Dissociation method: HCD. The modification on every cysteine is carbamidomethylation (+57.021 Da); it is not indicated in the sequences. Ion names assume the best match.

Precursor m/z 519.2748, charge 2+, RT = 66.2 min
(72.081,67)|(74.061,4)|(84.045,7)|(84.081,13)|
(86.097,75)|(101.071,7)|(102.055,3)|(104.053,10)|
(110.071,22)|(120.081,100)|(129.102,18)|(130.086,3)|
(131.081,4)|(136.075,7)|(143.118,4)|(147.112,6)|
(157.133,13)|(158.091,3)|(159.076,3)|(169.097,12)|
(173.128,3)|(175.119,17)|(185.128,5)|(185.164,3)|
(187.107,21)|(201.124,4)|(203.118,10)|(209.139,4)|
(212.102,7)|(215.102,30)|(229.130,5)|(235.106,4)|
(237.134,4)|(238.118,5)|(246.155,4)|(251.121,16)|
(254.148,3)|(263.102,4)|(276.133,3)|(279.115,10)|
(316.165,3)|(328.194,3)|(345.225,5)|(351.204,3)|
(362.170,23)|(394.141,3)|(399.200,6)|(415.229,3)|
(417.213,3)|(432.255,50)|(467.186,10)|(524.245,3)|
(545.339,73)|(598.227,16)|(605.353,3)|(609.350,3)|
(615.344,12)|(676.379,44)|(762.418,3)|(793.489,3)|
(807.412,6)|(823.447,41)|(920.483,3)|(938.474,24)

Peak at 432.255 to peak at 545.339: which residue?
The spacing of 113.084 matches leucine or isoleucine (L/I), whose residue mass is 113.084.

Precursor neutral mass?
Multiplying (m/z − 1.00728) by 2 gives a neutral mass of 1036.535 Da.

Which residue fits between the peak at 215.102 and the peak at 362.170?
A gap of 147.068 fits phenylalanine (F), residue mass 147.068.

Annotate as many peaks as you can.
m/z 72.081: imm. V
m/z 86.097: imm. L/I
m/z 104.053: imm. M
m/z 120.081: imm. F
m/z 158.091: y1-NH3
m/z 173.128: IS-CO internal
m/z 175.119: y1
m/z 187.107: a2
m/z 201.124: IS internal
m/z 215.102: b2
m/z 229.130: y2-NH3
m/z 235.106: DF-CO internal
m/z 246.155: y2
m/z 251.121: FM-CO internal
m/z 263.102: DF internal
m/z 279.115: FM internal
m/z 328.194: y3-NH3
m/z 345.225: y3
m/z 362.170: b3
m/z 394.141: DFM internal
m/z 415.229: y4-NH3
m/z 432.255: y4
m/z 545.339: y5
m/z 676.379: y6
m/z 823.447: y7
m/z 938.474: y8

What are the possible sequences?
VDFMISVAR
Assignment confidence: firm, 99%
Not ruled out: none

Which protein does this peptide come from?
Neprilysin (MME, P08473), residues 246 to 254.

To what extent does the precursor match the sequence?
Using the theoretical m/z of 519.2761, one obtains an error of -2.4 ppm.

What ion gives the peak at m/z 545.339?
Ion: y5. m/z: 545.339. Corresponds to the last 5 residues (ISVAR), charge 1+.